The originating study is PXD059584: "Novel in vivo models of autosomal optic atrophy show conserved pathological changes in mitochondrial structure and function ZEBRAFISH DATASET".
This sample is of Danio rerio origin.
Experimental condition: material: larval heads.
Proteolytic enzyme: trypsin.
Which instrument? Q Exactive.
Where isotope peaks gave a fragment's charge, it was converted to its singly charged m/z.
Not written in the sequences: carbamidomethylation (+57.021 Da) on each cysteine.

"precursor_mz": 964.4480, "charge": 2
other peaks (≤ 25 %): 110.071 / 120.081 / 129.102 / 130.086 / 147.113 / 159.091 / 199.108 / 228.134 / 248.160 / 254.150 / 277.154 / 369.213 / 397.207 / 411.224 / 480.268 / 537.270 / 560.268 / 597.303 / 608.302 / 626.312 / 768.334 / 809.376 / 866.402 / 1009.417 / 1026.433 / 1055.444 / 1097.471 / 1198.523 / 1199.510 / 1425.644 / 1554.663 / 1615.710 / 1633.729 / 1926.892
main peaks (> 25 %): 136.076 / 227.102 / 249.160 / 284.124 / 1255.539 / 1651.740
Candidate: YIPEGLGTACGPDWYTK [very high, 99%]
Modifications: only the fixed ones
Formula: C88H126N20O27S
Precursor mass error: -0.4 ppm
Matched intensity: 87%
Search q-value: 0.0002
Organism: Danio rerio
Identified fragments: 1651.740 (y15+) | 1255.539 (y11+) | 249.160 (a2+) | 136.076 (imm Y) | 284.124 (PEG internal) | 227.102 (PE internal) | 1633.729 (y15-H2O+) | 1026.433 (y8+) | 199.108 (PE-CO internal) | 1425.644 (y13+) | 248.160 (y2+) | 1097.471 (y9+) | 866.402 (y7+) | 597.303 (y4+) | 397.207 (IPEG internal) | 411.224 (y3+) | 147.113 (y1+) | 809.376 (y6+) | 277.154 (b2+) | 129.102 (y1-H2O+) | 1198.523 (y10+) | 130.086 (y1-NH3+) | 159.091 (imm W) | 560.268 (b5+) | 1009.417 (y8-NH3+) | 228.134 (GLG internal)